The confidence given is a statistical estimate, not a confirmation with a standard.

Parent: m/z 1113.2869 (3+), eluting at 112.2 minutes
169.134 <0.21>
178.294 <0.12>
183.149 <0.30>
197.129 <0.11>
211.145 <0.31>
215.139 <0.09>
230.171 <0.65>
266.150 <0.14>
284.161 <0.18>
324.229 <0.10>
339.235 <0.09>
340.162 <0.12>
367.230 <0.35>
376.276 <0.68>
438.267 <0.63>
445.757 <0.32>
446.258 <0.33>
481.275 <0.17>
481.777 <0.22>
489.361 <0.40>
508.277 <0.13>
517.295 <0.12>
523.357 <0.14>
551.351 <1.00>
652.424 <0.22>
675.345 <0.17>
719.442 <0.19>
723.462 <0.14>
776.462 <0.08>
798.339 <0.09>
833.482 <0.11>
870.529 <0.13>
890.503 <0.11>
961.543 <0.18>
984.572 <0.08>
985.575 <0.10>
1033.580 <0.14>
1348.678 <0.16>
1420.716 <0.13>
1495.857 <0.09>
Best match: (tmt)-HALPAGGGAAGSGDAPLLTPVSVQNFAYLK(tmt)
Match probability: 99%
Modifications: a TMT 6/10/11-plex tag on the N-terminus and a TMT 6/10/11-plex tag on K30 | Formula: C146[13C]8H243N37[15N]2O43 | Precursor mass error: +4.6 ppm | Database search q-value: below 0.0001 | Protein: T-complex protein 11-like protein 1 (Tcp11l1, Q8BTG3) | Species: Mus musculus | Observed mass: 3336.839 Da
Identified fragments: 169.134 [int. PV-CO]; 183.149 [int. LP-CO]; 197.129 [int. PV]; 211.145 [int. LP]; 215.139 [int. LT]; 230.171 [cleaved tag]; 266.150 [int. PVS-H2O]; 284.161 [int. PVS]; 324.229 [int. PLL]; 339.235 [a1]; 340.162 [int. PAGGG]; 367.230 [b1]; 376.276 [y1]; 438.267 [b2]; 445.757 [b8 2+]; 446.258 [b8 2+ isotope]; 481.275 [b9 2+]; 489.361 [y2]; 523.357 [a3]; 551.351 [b3]; 652.424 [y3]; 719.442 [b5]; 723.462 [y4]; 776.462 [b6]; 833.482 [b7]; 870.529 [y5]; 890.503 [b8]; 961.543 [b9]; 984.572 [y6]; 1348.678 [b14]

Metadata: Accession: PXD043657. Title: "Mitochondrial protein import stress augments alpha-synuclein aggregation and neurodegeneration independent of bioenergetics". Sample species: Mus musculus. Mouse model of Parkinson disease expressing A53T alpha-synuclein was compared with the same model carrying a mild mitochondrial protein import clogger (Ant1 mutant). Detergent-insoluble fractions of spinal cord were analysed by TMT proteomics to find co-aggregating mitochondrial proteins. Sample details: material: spinal cord, Triton X-100 insoluble fraction; extract: 0.5% Triton X-100 insoluble fraction. The protease here was trypsin. The instrument in this experiment was Orbitrap Fusion Lumos.